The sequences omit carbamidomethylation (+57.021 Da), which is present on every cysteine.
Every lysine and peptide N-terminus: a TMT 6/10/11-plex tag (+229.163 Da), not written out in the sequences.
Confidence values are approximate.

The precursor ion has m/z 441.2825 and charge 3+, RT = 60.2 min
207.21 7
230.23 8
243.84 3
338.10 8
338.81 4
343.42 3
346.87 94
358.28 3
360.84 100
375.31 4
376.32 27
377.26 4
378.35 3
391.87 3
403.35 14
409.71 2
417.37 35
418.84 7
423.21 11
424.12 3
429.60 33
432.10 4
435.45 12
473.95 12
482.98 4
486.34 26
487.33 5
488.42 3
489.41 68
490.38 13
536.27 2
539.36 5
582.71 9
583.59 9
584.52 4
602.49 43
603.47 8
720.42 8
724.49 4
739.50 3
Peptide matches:
  QQPHLLK (confidence 99%)
PTMs: only the fixed ones
Theoretical neutral mass: 1320.8284 Da
Explained intensity: 61%
Backbone bonds with an ion: 6 of 6
Species: Mus musculus
Measured neutral mass: 1320.826 Da
Fragment assignments:
207.21 7 ?
230.23 8 ?
243.84 3 ?
338.10 8 ?
338.81 4 ?
343.42 3 ?
346.87 94 ?
358.28 3 ?
360.84 100 b4++
375.31 4 ?
376.32 27 y1
377.26 4 y1 isotope
378.35 3 ?
391.87 3 ?
403.35 14 ?
409.71 2 ?
417.37 35 b5++
418.84 7 y5++
423.21 11 ?
424.12 3 ?
429.60 33 ?
432.10 4 ?
435.45 12 precursor-H2O+++
473.95 12 b6++
482.98 4 y6++
486.34 26 b2
487.33 5 b2 isotope
488.42 3 ?
489.41 68 y2
490.38 13 y2 isotope
536.27 2 ?
539.36 5 ?
582.71 9 ?
583.59 9 ?
584.52 4 ?
602.49 43 y3
603.47 8 y3 isotope
720.42 8 b4
724.49 4 ?
739.50 3 y4

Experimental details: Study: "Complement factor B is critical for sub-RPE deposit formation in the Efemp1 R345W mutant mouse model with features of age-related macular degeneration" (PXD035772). Sampled organism(s): Mus musculus. Digest: trypsin. Acquisition details: instrument Orbitrap Fusion Lumos, fragmentation CID. MS2 resolution: low (0.5 m/z tolerance).